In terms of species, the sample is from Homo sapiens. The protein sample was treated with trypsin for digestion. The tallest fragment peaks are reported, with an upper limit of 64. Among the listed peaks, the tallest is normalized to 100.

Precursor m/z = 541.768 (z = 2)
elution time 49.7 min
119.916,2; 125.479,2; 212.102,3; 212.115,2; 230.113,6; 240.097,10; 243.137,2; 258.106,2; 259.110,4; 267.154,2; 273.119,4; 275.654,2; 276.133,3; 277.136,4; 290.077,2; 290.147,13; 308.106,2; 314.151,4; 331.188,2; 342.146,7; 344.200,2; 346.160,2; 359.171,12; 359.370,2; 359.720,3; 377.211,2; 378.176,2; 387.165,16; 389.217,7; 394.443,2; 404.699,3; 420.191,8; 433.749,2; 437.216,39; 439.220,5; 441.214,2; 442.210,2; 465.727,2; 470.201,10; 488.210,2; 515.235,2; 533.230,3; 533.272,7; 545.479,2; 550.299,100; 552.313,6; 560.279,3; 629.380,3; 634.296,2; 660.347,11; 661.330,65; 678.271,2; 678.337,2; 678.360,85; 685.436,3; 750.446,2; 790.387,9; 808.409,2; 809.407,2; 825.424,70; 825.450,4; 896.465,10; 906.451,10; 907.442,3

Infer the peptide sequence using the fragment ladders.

The precursor has m/z 541.768 and charge 2+, which gives a neutral mass of 1081.521 Da.

The y ladder begins at 19.018 (water plus a proton) and is read from the C-terminus:
y2 290.147: +271.129 = possibly D + R
y3 437.216: +147.069 = F
y4 550.299: +113.083 = L/I
y5 678.360: +128.061 = Q
y6 825.424: +147.064 = F
y7 896.465: +71.041 = A
What remains between the final y ion and the whole peptide (MH+)? 186.06 = E with the terminal +57.02

b series from the N-terminal end, starting value H+ (1.007):
b2 258.106: +257.099 = possibly A + W, or C(+57.02) + P, or E + Q
b4 533.230: +275.124 = possibly F + Q, or K + M(+15.99)

These steps get as far as [Carbamidomethyl]-EAFQLF[271.129], leaving the gaps open. Read L as L or I.

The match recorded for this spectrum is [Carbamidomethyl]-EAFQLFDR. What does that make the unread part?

DR weighs 271.128, for the gap of 271.129.
Its calculated mass is 1081.519 Da, and the precursor gives 1081.521.

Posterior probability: 0.85
Ion assignments:
290.147  y2
437.216  y3
550.299  y4
275.654  y4^2+
678.360  y5
825.424  y6
896.465  y7
258.106  b2
533.230  b4
273.119  y2-NH3
420.191  y3-NH3
533.272  y4-NH3
660.347  y5-H2O
661.330  y5-NH3
808.409  y6-NH3
404.699  y6-NH3^2+
240.097  b2-H2O
387.165  b3-H2O
230.113  a2
276.133  int. FQ
389.217  int. FQL